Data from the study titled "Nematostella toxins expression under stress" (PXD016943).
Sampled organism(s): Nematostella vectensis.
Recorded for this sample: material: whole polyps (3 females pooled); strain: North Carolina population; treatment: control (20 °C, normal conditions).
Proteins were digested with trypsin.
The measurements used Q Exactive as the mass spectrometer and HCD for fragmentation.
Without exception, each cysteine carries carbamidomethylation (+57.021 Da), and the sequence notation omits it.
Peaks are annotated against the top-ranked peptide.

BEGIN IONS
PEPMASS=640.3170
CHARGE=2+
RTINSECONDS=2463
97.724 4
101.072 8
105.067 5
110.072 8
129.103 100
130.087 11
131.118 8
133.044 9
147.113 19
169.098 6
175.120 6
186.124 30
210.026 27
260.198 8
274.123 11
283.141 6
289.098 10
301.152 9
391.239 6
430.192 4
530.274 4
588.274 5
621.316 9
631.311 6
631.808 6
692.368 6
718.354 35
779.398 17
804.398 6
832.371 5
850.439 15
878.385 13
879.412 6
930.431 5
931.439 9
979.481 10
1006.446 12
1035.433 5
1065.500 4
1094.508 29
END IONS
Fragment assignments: 147.113 [y(1)+ +K], 260.198 [y(2)+ +L], 391.239 [y(3)+ +M], 692.368 [y(6)+ +ATE], 779.398 [y(7)+ +S], 850.439 [y(8)+ +A], 979.481 [y(9)+ +E], 1094.508 [y(10)+ +D], 186.124 [b(2)+ +GK], 301.152 [b(3)+ +D], 430.192 [b(4)+ +E], 129.103 [y(1)-H2O+], 130.087 [y(1)-NH3+], 169.098 [b(2)-NH3+], 283.141 [b(3)-H2O+], 631.311 [prec-H2O++], 631.808 [prec-NH3++]
Call: GKDEASATEMLK (confidence 0.99)
Calculated mass: 1278.6126 Da; Explained intensity: 57%; Cleavages seen: 8 of 11; From protein: Spectrin beta chain (NEMVEDRAFT_v1g165235, A7S1C0); Position in protein: 1601-1612; Residues the ladder does not order: G1-K2, A7-E9